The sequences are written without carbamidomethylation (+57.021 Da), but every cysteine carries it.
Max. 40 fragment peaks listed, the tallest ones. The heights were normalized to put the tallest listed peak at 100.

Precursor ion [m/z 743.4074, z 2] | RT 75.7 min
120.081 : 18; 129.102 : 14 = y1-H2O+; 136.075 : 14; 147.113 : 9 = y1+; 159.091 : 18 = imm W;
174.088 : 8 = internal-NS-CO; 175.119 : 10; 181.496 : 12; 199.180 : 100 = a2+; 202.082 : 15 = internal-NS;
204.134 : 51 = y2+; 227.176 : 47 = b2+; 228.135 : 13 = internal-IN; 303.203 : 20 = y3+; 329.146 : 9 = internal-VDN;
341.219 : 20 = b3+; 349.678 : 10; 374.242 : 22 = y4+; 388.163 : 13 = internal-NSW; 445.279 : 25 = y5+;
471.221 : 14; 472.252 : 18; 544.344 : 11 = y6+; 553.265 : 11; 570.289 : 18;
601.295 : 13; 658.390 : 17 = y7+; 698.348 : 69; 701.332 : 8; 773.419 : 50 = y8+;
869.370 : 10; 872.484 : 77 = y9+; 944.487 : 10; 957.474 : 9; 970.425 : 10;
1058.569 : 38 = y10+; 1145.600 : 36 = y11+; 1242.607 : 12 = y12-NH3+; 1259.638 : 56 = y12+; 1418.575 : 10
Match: IINSWVDNVAAVGK (0.99)
Molecular formula: C67H108N18O20
Bond coverage: 12 of 13
Protein: Dynein heavy chain, cytoplasmic (TGME49_294550, S8FCG7)
Location: 4466-4479
Organism: Toxoplasma gondii
Observed mass: 1484.800 Da

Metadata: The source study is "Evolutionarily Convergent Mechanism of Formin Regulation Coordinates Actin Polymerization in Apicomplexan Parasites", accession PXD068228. Sample source (organism): Toxoplasma gondii ME49. Conditions of this sample: strain: ME49; extract: in-gel tryptic digest. Digestion enzyme: trypsin. Recorded on Orbitrap Eclipse.